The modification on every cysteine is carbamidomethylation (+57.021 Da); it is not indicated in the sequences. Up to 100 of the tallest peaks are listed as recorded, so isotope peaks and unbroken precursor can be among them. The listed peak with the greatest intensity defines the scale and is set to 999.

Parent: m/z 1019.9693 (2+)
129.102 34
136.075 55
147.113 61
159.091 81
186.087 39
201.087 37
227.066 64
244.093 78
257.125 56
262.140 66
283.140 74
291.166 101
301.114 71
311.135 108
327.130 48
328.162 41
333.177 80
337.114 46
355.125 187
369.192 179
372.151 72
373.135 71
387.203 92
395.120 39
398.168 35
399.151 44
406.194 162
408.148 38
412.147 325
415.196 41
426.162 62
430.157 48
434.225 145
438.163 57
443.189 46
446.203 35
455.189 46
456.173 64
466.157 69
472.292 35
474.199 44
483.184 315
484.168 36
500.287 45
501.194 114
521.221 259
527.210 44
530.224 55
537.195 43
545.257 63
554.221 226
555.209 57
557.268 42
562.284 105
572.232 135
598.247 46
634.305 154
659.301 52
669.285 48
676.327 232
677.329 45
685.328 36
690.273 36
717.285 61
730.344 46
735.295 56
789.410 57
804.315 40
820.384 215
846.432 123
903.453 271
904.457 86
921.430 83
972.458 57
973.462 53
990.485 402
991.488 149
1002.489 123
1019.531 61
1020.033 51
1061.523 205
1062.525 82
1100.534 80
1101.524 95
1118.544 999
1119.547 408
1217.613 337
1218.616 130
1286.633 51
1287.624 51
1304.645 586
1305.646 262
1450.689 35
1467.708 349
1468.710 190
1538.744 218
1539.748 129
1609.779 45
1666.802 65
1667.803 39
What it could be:
  EDQGAAYSVGASGGLNQTADK (99%)
PTMs: none; Chemical formula: C83H131N25O35; Calculated mass: 2037.9239 Da; Precursor error: +0.1 ppm; Bonds covered: 18 of 20; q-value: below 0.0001
Peak identities: {"1118.544": "y12", "1304.645": "y14", "1119.547": "y12 M+1", "990.485": "y10", "1467.708": "y15", "1217.613": "y13", "412.147": "b4-18", "483.184": "b5-18", "903.453": "y9", "1305.646": "y14 M+1", "676.327": "y6", "554.221": "b6-18", "1538.744": "y16", "1061.523": "y11", "1468.710": "y15 M+1", "355.125": "b3-18", "991.488": "y10 M+1", "434.225": "y4", "572.232": "b6", "1218.616": "y13 M+1", "1539.748": "y16 M+1", "846.432": "y8", "501.194": "b5", "562.284": "y5", "1101.524": "y12-17", "904.457": "y9 M+1", "1062.525": "y11 M+1", "333.177": "y3", "1100.534": "y12-18", "244.093": "int DQ", "372.151": "int DQGA", "301.114": "int DQG", "373.135": "b3", "262.140": "y2", "1666.802": "y18", "227.066": "b2-18", "545.257": "y5-17", "147.113": "y1", "717.285": "b7-18", "789.410": "y7", "555.209": "b6-17", "735.295": "b7", "257.125": "int QGA", "136.075": "imm(Y)", "659.301": "y6-17", "1286.633": "y14-18", "430.157": "b4", "1609.779": "y17", "677.329": "y6 M+1", "415.196": "int NQTA", "328.162": "int QGAA", "804.315": "b8-18", "1667.803": "y18 M+1", "186.087": "int QG", "484.168": "b5-17", "1450.689": "y15-17", "129.102": "y1-18"}

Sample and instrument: The sample originates from Prevotella intermedia ATCC 25611 = DSM 20706. The sample: strain: ATCC 25611. Digest: trypsin. Instrument = Orbitrap Fusion Lumos.